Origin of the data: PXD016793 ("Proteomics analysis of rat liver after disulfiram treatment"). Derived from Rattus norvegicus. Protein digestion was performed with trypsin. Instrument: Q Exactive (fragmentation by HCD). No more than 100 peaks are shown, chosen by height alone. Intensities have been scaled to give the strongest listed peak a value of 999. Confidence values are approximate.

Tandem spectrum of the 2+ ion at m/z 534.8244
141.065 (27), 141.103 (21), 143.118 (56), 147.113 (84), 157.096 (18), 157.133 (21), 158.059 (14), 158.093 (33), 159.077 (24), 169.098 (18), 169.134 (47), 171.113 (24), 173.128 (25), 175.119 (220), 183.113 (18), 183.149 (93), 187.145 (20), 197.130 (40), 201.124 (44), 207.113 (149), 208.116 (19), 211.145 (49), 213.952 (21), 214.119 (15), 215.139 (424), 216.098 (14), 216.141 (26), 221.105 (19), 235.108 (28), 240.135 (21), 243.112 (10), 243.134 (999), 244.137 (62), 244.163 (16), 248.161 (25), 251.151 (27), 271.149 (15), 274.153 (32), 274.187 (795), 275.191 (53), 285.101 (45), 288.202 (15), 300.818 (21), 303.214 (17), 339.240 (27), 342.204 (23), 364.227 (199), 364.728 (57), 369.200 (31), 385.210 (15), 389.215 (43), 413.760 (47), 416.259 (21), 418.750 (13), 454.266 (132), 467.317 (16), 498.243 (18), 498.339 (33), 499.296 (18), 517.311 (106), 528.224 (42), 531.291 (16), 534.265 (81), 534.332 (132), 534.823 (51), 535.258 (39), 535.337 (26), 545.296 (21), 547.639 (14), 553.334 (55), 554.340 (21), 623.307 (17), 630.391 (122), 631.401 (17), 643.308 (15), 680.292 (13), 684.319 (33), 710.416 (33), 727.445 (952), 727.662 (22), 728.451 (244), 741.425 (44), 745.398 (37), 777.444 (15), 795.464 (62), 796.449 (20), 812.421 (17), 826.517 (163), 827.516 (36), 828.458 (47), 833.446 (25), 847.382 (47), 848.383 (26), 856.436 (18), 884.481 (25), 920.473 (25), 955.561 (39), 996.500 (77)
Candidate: LEVPLKDVR (0.99)
Modified residues: none; Elemental formula: C48H85N13O14; Calculated mass: 1067.6339 Da; Explained intensity: 73%; Backbone bonds with an ion: 8 of 8
Fragment annotation: y1 175.119; y2 274.187; y3 389.215; y4 517.311; y5 630.391; y6 727.445; y6(2+) 364.227; y7 826.517; y7(2+) 413.760; y8 955.561; b2 243.134; b3 342.204; b7 795.464; y1-NH3 158.093; y4-H2O 499.296; y6-NH3 710.416; b7-H2O 777.444; a2 215.139; prec(2+) 534.823; internal-VP-CO 169.134; internal-PL-CO 183.149; internal-VP 197.130; internal-PL 211.145; internal-PLK 339.240; internal-PLKD 454.266; internal-PLKDV 553.334; a2 13C 216.141; b2 13C 244.137; y2 13C 275.191; y6(2+) 13C 364.728; internal-PLKDV 13C 554.340; y6 13C 728.451; y7 13C 827.516